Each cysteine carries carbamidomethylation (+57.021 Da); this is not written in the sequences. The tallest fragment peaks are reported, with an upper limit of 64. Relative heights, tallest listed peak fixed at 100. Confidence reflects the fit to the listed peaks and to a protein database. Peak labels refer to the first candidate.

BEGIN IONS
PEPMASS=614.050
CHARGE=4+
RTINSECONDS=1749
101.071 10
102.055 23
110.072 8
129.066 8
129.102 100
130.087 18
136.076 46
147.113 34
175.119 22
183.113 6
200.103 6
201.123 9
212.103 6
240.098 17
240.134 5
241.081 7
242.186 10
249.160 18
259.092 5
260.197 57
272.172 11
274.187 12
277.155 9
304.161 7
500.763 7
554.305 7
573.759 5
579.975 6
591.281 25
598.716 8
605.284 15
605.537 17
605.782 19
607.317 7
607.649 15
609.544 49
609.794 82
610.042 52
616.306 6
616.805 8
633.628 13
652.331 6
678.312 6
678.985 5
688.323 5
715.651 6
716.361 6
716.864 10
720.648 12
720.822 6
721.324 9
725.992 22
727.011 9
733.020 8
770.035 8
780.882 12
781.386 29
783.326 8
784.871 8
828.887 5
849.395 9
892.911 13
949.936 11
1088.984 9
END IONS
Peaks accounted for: y1+ +K (147.113) | y2+ +I (260.197) | y5+ +NYD (652.331) | y12++ (720.822) | y13++ +K (784.871) | y14++ +E (849.395) | y18+++ (733.020) | y1-H2O+ (129.102) | y1-NH3+ (130.087) | y2-H2O+ (242.186) | b2-NH3+ (240.098) | b15-NH3++ (892.911) | b16-NH3++ (949.936) | b18-NH3++ (1088.984) | a1+ (101.071) | parent-H2O++++ (609.544) | parent-NH3++++ (609.794) | int. EE-H2O (241.081) | int. EE (259.092) | immonium E (102.055) | immonium Y (136.076) | parent-NH3++++ 13C (610.042) | y12++ 13C (721.324)
Ranked matches:
1. QQEEKIEKMRAEDGENYDIK - 0.90
Elemental formula: C102H165N29O39S
Monoisotopic mass: 2452.1540 Da
Bonds covered: 7 of 19
Taxon: Homo sapiens
Precursor neutral mass: 2452.171 Da

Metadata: The biological source of the sample is Homo sapiens. Conditions of this sample: strain: K562; material: cytoplasmic fraction; extract: total protein; method: nanoLC-MS/MS Q Exactive Plus, data-dependent. Cleavage enzyme: trypsin. Tandem mass spectra were obtained by HCD.